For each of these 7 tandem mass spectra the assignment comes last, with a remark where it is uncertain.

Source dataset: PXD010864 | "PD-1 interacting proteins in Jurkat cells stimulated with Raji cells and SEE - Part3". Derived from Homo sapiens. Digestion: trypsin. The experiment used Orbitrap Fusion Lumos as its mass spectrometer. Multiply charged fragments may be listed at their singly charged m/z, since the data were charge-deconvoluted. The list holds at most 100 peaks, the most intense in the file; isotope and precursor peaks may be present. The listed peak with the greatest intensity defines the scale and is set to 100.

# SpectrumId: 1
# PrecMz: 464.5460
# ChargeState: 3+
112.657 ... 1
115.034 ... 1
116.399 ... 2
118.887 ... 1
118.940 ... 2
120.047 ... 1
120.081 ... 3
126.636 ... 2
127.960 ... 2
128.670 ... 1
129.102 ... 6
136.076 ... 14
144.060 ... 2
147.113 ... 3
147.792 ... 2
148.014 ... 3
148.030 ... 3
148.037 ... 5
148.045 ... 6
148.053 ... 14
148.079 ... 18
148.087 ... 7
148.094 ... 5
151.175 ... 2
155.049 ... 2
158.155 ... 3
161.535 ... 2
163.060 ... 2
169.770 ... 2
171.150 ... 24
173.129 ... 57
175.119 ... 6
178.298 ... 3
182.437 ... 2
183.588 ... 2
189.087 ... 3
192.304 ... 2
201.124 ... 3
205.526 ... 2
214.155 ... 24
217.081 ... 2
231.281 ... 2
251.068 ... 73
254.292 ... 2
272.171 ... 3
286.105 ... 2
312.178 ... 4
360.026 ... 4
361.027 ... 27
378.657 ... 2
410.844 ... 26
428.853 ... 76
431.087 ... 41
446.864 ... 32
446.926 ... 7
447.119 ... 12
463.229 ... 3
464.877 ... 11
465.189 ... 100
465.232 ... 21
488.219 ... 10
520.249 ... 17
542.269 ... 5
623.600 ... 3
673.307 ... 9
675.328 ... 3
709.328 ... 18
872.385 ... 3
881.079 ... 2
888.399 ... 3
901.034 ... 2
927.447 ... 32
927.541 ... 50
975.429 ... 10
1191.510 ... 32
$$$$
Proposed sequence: TVSESSQMTEHR
Confidence in the match: 0.99
Modified residues: none; Elemental formula: C54H90N18O23S
Annotated peaks:
148.079	y2-NH3^2+
173.129	a2
175.119	y1
201.124	b2
312.178	y2
488.219	y8^2+
542.269	y4
673.307	y5
888.399	y7
975.429	y8
1191.510	y10

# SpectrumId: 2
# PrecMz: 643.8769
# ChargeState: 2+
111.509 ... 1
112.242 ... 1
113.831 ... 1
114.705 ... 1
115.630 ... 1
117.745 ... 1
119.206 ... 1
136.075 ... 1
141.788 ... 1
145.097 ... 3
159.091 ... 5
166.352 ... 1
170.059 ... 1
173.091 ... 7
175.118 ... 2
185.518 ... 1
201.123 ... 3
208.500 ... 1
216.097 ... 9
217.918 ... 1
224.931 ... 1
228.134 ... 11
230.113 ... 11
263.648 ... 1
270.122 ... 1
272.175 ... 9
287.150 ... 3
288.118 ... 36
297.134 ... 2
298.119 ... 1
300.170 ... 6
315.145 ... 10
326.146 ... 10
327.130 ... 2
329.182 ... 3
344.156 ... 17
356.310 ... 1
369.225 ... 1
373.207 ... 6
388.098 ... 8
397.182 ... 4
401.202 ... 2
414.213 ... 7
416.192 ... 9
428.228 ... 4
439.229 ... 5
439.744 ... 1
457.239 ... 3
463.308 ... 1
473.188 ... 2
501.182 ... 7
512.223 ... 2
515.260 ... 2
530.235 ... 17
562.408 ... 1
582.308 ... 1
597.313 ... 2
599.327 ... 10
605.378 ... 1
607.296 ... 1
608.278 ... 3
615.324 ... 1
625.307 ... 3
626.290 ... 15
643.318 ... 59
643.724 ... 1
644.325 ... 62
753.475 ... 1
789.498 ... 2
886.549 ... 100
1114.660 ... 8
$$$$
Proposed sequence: TADIPALFLLGR
Confidence in the match: 0.99
Modified residues: none; Elemental formula: C60H99N15O16
Annotated peaks:
145.097	a2
173.091	b2
175.118	y1
288.118	b3
373.207	a4
401.202	b4
605.378	y5
789.498	y7
886.549	y8
1114.660	y10

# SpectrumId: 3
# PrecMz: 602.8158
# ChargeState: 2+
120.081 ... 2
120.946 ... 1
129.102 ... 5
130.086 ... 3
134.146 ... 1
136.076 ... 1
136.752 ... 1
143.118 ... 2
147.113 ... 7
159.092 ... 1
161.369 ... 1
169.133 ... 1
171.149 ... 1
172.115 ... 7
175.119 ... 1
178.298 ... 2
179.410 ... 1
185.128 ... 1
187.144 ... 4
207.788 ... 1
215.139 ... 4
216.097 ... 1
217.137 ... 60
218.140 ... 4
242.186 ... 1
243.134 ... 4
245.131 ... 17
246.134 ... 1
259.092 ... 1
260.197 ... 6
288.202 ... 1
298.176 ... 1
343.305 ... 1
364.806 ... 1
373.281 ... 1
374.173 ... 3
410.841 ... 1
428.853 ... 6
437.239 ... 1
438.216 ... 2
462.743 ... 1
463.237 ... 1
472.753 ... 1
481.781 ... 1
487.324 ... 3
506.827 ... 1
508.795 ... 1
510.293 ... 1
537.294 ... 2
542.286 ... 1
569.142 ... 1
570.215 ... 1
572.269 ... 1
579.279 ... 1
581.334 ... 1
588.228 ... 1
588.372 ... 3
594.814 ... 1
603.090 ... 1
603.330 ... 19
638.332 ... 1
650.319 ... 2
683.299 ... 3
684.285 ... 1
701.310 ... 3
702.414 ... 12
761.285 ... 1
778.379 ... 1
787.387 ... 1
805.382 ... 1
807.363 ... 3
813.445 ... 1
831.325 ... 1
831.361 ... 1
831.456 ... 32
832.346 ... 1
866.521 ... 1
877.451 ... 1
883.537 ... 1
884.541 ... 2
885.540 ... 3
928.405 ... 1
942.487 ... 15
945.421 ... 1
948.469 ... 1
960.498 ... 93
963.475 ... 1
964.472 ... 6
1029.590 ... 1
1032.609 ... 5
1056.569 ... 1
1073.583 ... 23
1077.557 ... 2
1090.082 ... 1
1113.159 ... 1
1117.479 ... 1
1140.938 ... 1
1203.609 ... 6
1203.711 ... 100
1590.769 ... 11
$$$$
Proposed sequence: MLEENTNILK
Confidence in the match: 0.99
Modified residues: none; Elemental formula: C51H89N13O18S
Annotated peaks:
129.102	y1-H2O
130.086	y1-NH3
147.113	y1
215.139	internal LE-CO
216.097	internal NT
217.137	a2
218.140	a2 M+1
242.186	y2-H2O
243.134	internal LE
245.131	b2
246.134	b2 M+1
259.092	internal EE
260.197	y2
373.281	y3
374.173	b3
487.324	y4
537.294	y9^2+
588.372	y5
702.414	y6
813.445	y7-H2O
831.456	y7
832.346	b7
928.405	b8-NH3
942.487	y8-H2O
960.498	y8
1073.583	y9

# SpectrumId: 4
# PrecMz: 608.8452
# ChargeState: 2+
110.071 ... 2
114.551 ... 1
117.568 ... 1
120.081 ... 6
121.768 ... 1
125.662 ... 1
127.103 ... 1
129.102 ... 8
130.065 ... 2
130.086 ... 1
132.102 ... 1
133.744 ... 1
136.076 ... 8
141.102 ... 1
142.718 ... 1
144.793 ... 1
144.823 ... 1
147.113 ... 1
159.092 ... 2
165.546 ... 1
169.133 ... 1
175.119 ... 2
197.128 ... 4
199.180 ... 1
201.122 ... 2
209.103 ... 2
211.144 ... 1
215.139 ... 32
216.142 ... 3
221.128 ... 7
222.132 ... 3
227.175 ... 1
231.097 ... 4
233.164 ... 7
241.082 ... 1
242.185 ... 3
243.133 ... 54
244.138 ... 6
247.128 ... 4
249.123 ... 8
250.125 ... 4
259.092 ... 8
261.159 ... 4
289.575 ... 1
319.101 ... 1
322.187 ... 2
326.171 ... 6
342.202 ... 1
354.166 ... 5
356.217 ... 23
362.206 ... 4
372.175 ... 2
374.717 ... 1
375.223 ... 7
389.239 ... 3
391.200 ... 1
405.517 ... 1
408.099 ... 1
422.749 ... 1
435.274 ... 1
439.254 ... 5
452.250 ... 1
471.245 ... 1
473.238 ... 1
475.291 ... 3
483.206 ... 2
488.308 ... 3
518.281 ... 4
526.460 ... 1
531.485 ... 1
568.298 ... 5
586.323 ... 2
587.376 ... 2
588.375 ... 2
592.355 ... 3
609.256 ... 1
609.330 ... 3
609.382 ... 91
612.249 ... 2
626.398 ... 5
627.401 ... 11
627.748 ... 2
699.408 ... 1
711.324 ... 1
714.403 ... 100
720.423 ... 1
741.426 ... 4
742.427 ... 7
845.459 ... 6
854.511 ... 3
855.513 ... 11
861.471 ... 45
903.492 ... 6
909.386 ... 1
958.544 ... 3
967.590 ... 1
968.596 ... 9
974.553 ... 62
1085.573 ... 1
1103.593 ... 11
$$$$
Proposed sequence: LELFPVELEK
Confidence in the match: 0.99
Modified residues: none; Elemental formula: C58H93N11O17
Annotated peaks:
120.081	imm(F)
129.102	y1-H2O
130.086	y1-NH3
147.113	y1
169.133	internal PV-CO
197.128	internal PV
215.139	a2
216.142	a2 M+1
233.164	internal LF-CO
243.133	b2
244.138	b2 M+1
261.159	internal LF
326.171	internal PVE
342.202	internal VEL
354.166	internal ELE-H2O
356.217	b3
372.175	internal ELE
389.239	y3
439.254	internal PVEL
471.245	internal VELE
473.238	internal FPVE
518.281	y4
568.298	internal PVELE
699.408	b6
714.403	y6
861.471	y7
974.553	y8
1103.593	y9

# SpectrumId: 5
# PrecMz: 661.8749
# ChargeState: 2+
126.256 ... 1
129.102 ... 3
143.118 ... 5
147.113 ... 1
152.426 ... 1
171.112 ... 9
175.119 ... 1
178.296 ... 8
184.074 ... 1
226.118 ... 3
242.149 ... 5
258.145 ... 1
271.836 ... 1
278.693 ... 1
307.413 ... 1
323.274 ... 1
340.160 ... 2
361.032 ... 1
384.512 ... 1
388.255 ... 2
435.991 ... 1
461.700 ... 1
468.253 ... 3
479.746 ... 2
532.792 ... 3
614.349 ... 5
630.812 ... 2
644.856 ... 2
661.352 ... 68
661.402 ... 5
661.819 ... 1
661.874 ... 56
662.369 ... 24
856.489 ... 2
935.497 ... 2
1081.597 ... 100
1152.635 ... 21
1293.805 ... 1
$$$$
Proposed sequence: GLAPQNKPELQK
Confidence in the match: 0.90
Modified residues: none; Elemental formula: C58H99N17O18
Annotated peaks:
129.102	y1-H2O
143.118	a2
147.113	y1
171.112	b2
226.118	internal PQ
242.149	b3
258.145	y2-NH3
340.160	internal PQN
388.255	y3
468.253	b9^2+
532.792	y9-NH3^2+
614.349	y5
661.874	precursor^2+
856.489	y7
935.497	b9
1081.597	y9
1152.635	y10

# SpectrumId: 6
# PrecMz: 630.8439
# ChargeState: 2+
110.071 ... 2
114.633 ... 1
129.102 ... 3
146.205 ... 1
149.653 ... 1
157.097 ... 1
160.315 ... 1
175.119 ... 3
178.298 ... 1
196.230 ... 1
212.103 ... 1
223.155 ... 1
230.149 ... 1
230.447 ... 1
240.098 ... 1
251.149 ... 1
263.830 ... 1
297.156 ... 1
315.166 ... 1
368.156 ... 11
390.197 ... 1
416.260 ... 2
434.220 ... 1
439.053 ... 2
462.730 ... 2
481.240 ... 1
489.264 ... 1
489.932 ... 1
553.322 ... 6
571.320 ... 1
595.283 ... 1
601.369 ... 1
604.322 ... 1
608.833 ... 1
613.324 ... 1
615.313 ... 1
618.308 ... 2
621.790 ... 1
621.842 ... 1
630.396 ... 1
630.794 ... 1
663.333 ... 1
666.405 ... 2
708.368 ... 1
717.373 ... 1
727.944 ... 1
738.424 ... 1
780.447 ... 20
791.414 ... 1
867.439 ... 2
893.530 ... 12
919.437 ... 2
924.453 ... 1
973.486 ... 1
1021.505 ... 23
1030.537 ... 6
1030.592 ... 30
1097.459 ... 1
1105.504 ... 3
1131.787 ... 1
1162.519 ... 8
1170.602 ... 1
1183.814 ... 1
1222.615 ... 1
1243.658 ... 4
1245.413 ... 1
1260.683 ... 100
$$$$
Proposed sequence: TEHINIHQLR
Confidence in the match: 0.99
Modified residues: none; Elemental formula: C54H89N19O16
Annotated peaks:
110.071	imm(H)
175.119	y1
368.156	b3
416.260	y3
481.240	b4
553.322	y4
571.320	y9-H2O^2+
595.283	b5
621.842	precursor-H2O^2+
666.405	y5
708.368	b6
780.447	y6
893.530	y7
973.486	b8
1030.592	y8
1260.683	precursor

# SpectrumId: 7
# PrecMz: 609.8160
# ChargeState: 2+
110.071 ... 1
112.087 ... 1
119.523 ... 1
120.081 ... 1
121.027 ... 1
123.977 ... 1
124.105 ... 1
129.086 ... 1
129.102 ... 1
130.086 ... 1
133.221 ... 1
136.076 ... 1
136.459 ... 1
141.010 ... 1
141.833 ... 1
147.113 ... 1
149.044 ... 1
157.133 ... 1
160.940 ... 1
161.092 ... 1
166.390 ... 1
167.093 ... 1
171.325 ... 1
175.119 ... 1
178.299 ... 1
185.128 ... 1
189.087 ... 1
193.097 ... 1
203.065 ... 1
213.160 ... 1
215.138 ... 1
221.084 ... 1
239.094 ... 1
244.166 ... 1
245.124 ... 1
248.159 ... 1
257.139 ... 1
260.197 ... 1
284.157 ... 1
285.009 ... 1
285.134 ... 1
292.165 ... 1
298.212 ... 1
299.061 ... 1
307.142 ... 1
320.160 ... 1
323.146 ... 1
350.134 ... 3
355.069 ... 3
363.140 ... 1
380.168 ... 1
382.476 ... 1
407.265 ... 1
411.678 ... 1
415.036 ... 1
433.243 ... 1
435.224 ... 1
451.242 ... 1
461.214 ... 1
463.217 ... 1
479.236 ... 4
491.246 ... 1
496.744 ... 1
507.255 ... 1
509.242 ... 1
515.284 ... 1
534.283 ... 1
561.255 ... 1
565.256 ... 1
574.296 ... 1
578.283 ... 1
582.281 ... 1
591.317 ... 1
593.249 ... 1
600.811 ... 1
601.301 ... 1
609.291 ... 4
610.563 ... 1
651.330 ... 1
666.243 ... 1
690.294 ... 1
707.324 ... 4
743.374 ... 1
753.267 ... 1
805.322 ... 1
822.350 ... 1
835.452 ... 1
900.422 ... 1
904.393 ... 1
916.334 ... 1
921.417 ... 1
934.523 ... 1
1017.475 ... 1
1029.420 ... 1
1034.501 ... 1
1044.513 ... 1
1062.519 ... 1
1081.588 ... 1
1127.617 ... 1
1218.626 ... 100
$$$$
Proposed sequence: ALIVDESC[+57.0215]RR
Confidence in the match: 0.60
Next best: something else 0.40
Annotated peaks:
112.087	imm(R-NH3)
157.133	a2
175.119	y1
185.128	b2
298.212	b3
411.678	y6^2+
461.214	y7^2+
491.246	y3
509.242	y8-NH3^2+
561.255	y4-NH3
574.296	y9^2+
578.283	y4
600.811	precursor-H2O^2+
601.301	precursor-NH3^2+
690.294	y5-NH3
707.324	y5
805.322	y6-NH3
822.350	y6
904.393	y7-NH3
921.417	y7
1017.475	y8-NH3
1034.501	y8
1044.513	b9
1218.626	precursor